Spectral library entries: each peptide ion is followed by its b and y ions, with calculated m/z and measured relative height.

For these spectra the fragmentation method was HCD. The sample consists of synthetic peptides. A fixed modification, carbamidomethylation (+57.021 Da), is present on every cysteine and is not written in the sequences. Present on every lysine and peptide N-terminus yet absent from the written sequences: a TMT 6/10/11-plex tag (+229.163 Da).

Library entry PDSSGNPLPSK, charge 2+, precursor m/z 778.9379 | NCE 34
(376.276, 19.0) = y1
(442.250, 46.0) = b2
(463.308, 5.0) = y2
(529.282, 8.0) = b3
(560.361, 100.0) = y3
(616.314, 7.0) = b4
(673.335, 8.0) = b5
(673.445, 4.0) = y4
(770.497, 30.0) = y5
(787.378, 54.0) = b6
(884.431, 10.0) = b7
(941.562, 4.0) = y7
(997.515, 26.0) = b8
(1028.594, 3.0) = y8
(1115.626, 11.0) = y9
(1181.600, 2.0) = b10

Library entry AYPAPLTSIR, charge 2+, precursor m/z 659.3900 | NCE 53
(175.119, 59.0) = y1
(288.203, 8.0) = y2
(295.187, 7.0) = y5++
(301.207, 100.0) = b1
(375.235, 5.0) = y3
(379.232, 6.0) = y7++
(464.271, 65.0) = b2
(476.283, 4.0) = y4
(561.323, 8.0) = b3
(589.367, 1.0) = y5
(632.361, 31.0) = b4
(686.420, 4.0) = y6
(854.509, 3.0) = y8

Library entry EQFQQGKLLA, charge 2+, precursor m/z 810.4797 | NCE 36
(359.213, 60.0) = b1
(487.271, 57.0) = b2
(634.340, 40.0) = b3
(652.872, 100.0) = b7++
(673.481, 13.0) = y4
(709.414, 92.0) = b8++
(730.502, 43.0) = y5
(762.398, 48.0) = b4
(765.956, 67.0) = b9++
(858.561, 36.0) = y6
(890.457, 42.0) = b5
(947.478, 19.0) = b6
(986.620, 23.0) = y7
(1133.688, 25.0) = y8
(1261.747, 30.0) = y9

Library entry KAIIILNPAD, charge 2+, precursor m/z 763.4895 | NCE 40
(205.082, 5.4) = y2
(302.135, 41.9) = y3
(416.178, 2.7) = y4
(499.362, 100.0) = b5++
(555.904, 32.4) = b6++
(587.428, 14.9) = b1
(612.926, 21.6) = b7++
(658.465, 16.2) = b2
(771.549, 24.3) = b3
(884.633, 27.0) = b4
(997.717, 16.2) = b5
(1110.802, 5.4) = b6
(1224.844, 8.1) = b7

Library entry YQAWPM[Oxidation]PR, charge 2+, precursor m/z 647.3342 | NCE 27
(175.119, 22.2) = y1
(272.172, 33.3) = y2
(393.234, 77.8) = b1
(516.260, 33.3) = y4
(521.292, 44.4) = b2
(592.329, 77.8) = b3
(702.339, 22.2) = y5
(773.376, 11.1) = y6
(778.409, 100.0) = b4
(901.435, 22.2) = y7
(1022.497, 22.2) = b6